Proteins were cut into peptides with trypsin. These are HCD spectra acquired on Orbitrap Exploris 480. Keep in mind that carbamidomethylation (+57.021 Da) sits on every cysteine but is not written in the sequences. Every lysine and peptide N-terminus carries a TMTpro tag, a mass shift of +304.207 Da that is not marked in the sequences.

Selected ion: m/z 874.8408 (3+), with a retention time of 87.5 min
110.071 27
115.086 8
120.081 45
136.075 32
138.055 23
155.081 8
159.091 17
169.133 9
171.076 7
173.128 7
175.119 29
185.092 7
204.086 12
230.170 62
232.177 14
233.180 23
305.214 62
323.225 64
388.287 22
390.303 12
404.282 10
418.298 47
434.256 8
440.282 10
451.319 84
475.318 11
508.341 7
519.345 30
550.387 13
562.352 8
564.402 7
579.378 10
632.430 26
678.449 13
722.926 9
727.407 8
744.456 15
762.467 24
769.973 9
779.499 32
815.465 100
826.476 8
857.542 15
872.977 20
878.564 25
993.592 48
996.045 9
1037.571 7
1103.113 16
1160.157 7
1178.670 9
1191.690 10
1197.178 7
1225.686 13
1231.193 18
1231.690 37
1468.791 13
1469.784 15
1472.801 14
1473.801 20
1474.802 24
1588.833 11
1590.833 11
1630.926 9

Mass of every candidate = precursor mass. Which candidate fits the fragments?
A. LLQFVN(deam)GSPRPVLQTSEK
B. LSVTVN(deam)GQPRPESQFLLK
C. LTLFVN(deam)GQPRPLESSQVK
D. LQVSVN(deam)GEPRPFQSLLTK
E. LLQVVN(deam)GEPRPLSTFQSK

C
Number of matched b and y ions: 3 for A, 4 for B, 16 for C, 4 for D and 3 for E.

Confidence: firm
Assigned peaks: 120.081 [immonium F], 305.214 [whole tag], 390.303 [a_1], 418.298 [b_1], 451.319 [y_1], 519.345 [b_2], 550.387 [y_2], 632.430 [b_3], 678.449 [y_3], 722.926 [y_10(2+)], 779.499 [b_4], 815.465 [y_12(2+)], 872.977 [y_13(2+)], 878.564 [b_5], 993.592 [b_6], 996.045 [y_15(2+)], 1103.113 [y_17(2+)], 1178.670 [b_8], 1191.690 [y_8]